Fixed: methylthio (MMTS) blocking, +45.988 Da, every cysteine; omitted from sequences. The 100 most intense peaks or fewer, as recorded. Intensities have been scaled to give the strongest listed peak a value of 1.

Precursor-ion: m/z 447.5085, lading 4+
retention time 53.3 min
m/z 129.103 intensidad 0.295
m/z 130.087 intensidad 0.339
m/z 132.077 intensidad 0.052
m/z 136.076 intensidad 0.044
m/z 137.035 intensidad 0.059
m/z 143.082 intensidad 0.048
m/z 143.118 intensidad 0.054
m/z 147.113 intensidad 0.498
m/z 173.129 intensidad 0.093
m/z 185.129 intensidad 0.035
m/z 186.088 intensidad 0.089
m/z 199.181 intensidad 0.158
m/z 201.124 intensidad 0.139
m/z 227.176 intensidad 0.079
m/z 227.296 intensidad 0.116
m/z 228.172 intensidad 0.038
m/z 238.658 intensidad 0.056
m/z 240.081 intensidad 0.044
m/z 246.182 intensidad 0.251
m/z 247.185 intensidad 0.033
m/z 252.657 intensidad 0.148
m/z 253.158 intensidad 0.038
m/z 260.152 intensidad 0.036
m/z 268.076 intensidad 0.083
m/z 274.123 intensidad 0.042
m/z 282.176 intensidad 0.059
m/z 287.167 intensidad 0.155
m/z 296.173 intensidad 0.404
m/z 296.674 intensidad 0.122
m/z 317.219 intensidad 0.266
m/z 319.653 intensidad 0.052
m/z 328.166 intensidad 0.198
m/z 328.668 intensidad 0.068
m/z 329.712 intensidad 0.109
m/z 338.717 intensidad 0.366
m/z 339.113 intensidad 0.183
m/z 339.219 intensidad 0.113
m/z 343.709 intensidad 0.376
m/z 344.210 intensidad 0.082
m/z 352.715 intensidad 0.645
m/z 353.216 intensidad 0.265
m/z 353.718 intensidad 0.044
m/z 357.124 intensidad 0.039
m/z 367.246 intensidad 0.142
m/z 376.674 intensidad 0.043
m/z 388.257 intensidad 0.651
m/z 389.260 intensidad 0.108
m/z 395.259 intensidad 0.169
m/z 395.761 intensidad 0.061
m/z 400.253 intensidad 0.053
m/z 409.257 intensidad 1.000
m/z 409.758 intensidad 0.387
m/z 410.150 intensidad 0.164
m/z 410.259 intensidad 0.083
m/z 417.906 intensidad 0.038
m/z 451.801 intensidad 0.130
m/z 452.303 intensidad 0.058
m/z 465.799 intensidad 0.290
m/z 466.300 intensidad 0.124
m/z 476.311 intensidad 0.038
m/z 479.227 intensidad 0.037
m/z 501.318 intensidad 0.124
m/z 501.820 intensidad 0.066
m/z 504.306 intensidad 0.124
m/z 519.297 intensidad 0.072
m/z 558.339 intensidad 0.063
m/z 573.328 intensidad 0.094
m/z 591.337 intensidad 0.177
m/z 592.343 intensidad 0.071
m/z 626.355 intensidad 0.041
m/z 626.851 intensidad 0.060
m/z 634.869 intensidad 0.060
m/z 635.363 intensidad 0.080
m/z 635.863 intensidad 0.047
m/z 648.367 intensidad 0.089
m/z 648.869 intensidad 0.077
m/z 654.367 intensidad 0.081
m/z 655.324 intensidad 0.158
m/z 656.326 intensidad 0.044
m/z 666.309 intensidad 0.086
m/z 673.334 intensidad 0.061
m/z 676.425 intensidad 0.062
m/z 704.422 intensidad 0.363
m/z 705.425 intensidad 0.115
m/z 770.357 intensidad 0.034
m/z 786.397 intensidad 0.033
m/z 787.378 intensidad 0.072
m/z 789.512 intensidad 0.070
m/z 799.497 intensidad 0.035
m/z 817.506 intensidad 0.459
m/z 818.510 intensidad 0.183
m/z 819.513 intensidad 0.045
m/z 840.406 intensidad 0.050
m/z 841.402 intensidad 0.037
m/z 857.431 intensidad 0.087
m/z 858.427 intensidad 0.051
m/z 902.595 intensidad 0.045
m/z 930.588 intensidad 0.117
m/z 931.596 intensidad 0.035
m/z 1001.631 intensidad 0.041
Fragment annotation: -
ID: unknown

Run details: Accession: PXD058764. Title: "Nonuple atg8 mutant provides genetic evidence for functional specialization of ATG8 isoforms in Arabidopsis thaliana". Species sampled: Arabidopsis thaliana. The study tests whether the nine ATG8 isoforms of Arabidopsis thaliana have specialised functions, using a nonuple atg8 mutant complemented with single isoforms. Proximity labelling proteomics (TurboID fused to ATG8A or ATG8H, with TurboID alone as control) in seedlings under nitrogen starvation or control medium identifies isoform-specific interactors. Recorded for this sample: strain: Col-0; material: seedlings, 7-day-old; extract: streptavidin pull-down of biotinylated proteins, on-bead trypsin digest. The proteins were cleaved with trypsin. Fragmentation was carried out by HCD, with Orbitrap Exploris 480 as the instrument.